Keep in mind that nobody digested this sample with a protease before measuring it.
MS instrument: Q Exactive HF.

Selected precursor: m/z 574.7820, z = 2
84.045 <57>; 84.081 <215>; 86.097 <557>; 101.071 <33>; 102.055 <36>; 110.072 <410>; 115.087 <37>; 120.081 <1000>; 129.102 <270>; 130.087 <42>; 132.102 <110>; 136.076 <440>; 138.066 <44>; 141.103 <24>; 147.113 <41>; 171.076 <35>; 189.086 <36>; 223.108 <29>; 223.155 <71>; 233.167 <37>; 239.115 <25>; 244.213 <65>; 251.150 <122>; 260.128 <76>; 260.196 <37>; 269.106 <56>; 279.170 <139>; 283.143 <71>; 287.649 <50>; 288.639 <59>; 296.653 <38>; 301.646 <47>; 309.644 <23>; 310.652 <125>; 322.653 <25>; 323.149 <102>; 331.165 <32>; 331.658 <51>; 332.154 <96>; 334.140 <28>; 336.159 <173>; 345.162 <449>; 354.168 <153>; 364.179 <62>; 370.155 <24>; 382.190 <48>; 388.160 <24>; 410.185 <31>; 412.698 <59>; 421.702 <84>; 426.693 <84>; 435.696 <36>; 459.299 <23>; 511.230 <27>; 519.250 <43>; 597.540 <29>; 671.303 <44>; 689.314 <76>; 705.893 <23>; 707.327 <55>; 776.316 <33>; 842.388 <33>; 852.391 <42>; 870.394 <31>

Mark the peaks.
F immonium (120.081), L/I immonium (86.097), b6-H2O++ (345.162), Y immonium (136.076), H immonium (110.072), b6++ (354.168), y2 (279.170), b5++ (310.652), b2 (251.150), y1 (132.102), b7-H2O++ (426.693), b6-H2O (689.314), b4++ (260.128), a2 (223.155), b3-H2O (364.179), MH internal (269.106), b6 (707.327), b3 (382.190), b5-H2O++ (301.646), b4 (519.250), TS internal (189.086), b7++ (435.696), TS-H2O internal (171.076), b7 (870.394), HT internal (239.115), MHT internal (370.155)

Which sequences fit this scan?
HLMHTSYFL
Estimated probability: 0.99
Other possibilities: nothing close

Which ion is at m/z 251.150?
m/z 251.150 represents b2, namely the first 2 residues (HL), charge 1+.